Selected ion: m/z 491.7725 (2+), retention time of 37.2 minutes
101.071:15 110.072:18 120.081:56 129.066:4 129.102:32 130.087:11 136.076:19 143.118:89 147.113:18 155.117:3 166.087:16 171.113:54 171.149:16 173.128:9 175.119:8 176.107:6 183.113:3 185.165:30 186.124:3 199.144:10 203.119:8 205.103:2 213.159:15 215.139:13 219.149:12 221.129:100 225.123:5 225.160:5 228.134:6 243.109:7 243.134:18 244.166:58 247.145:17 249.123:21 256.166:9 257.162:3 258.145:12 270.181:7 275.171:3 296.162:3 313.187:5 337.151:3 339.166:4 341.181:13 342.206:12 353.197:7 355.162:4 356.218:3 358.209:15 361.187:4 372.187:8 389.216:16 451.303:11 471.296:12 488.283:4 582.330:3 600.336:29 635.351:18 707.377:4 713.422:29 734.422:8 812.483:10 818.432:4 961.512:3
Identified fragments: 221.129 -> a2, 120.081 -> immonium F, 129.102 -> y1-H2O, 249.123 -> b2, 635.351 -> y5, 147.113 -> y1, 389.216 -> y3, 101.071 -> immonium Q, 258.145 -> y2-NH3, 130.087 -> y1-NH3, 372.187 -> y3-NH3, 734.422 -> y6, 488.283 -> y4, 361.187 -> internal-FVN, 275.171 -> y2, 257.162 -> y2-H2O
Proposed sequence: TFVFVNQK
Estimated probability: 99%
Modifications: none; Elemental formula: C47H71N11O12; Calculated monoisotopic mass: 981.5284 Da; Backbone bonds with an ion: 6 of 7; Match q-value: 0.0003; Source protein: ParA family ATPase (TPE_1033, S6A8B3); Protein positions: 4-11
Further peaks fit a co-eluting peptide: AVVIELNPK (2+, m/z 491.80): 171.113 -> b2, 244.166 -> y2, 270.181 -> b3, 358.209 -> y3, 471.296 -> y4, 600.336 -> y5, 713.422 -> y6, 812.483 -> y7

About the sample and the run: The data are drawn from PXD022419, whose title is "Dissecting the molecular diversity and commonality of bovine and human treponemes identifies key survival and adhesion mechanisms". Sample conditions: organism: Treponema pedis; material: cell pellet. The proteins had been digested by trypsin. The instrument used was Q Exactive.